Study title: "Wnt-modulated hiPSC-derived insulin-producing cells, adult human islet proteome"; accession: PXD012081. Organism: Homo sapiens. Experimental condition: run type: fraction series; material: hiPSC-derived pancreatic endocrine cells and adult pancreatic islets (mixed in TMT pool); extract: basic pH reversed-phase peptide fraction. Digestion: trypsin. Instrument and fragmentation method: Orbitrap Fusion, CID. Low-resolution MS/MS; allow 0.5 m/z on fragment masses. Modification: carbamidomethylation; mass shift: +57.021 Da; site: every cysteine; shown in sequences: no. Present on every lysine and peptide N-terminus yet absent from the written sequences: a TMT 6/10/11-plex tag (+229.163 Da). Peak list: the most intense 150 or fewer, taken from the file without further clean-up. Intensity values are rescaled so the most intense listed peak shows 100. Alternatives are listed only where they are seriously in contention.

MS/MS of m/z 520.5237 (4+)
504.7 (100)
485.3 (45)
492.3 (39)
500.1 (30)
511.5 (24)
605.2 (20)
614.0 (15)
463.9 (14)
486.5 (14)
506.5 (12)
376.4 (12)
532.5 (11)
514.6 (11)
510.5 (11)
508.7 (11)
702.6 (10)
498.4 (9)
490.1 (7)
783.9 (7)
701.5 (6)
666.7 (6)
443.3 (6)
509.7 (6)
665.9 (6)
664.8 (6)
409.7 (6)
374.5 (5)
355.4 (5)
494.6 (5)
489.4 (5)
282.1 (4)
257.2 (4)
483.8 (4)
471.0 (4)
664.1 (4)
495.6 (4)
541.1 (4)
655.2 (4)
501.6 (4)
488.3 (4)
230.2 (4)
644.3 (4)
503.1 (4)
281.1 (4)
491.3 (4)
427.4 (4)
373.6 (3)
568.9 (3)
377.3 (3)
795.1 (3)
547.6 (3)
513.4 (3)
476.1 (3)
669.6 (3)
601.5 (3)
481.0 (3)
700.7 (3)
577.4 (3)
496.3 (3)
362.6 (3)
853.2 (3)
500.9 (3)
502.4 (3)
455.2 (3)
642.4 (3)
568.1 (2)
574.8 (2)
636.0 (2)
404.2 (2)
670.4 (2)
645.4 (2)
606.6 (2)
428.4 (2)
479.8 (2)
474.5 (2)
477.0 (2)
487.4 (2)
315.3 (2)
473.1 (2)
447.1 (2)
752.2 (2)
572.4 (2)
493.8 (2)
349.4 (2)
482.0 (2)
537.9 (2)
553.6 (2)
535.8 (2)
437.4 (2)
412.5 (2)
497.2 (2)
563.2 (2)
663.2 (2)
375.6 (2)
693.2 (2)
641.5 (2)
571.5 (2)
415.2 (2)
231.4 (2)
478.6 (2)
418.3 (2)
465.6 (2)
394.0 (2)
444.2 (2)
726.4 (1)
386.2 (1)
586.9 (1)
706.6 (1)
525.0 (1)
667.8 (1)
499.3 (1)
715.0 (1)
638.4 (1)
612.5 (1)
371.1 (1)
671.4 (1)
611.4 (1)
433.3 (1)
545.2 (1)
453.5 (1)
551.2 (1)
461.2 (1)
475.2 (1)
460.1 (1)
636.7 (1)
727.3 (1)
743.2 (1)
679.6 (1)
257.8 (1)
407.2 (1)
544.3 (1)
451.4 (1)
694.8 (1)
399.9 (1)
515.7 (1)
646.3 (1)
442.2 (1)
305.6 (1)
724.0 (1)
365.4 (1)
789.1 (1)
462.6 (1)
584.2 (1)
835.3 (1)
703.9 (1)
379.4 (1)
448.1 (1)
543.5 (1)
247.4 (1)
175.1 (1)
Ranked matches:
* LM(+15.99)DFTYHANIDHK, 0.99
Molecular formula: C88[13C]8H145N21[15N]2O26S
Calculated mass: 2078.0661 Da
Mass error: -0.2 ppm
Bonds covered: 6 of 12
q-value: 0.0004
Protein: Zinc finger CCCH domain-containing protein 7A (ZC3H7A, Q8IWR0)
Species: Homo sapiens
Peaks accounted for: 376.4 y1; 377.3 y1 isotope; 463.9 y6++; 490.1 b2; 492.3 y10+++; 500.1 b6-H2O++ or b6-NH3++; 508.7 b6++; 532.5 y7++; 605.2 b3; 614.0 y8++